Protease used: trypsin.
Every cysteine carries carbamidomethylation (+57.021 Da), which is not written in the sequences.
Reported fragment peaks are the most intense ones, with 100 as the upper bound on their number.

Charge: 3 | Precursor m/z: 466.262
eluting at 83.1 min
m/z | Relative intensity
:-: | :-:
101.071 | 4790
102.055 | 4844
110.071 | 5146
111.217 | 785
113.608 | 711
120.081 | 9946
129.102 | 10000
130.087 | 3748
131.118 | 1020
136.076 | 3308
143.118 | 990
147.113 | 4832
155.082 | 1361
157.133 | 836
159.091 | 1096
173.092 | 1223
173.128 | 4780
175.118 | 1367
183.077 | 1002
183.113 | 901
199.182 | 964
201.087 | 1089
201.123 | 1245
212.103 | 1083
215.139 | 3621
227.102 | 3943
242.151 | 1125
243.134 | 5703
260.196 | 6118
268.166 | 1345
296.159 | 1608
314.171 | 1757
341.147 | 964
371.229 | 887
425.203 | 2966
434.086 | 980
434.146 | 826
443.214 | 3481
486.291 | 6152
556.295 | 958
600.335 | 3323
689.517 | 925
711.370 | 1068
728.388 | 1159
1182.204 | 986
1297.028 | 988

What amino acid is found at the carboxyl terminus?
K = lysine.

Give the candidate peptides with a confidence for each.
EALEILQNPEIK, probability 99%

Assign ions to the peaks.
147.113 y1; 260.196 y2; 486.291 y4; 600.335 y5; 728.388 y6; 201.087 b2; 314.171 b3; 443.214 b4; 556.295 b5; 129.102 y1-H2O; 130.087 y1-NH3; 371.229 y3-H2O; 711.370 y6-NH3; 183.077 b2-H2O; 296.159 b3-H2O; 425.203 b4-H2O; 102.055 a1; 173.092 a2; 341.147 int. NPE; 101.071 immonium Q

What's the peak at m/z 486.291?
The peak at m/z 486.291 belongs to y4, i.e. the last 4 residues (PEIK), charge 1+.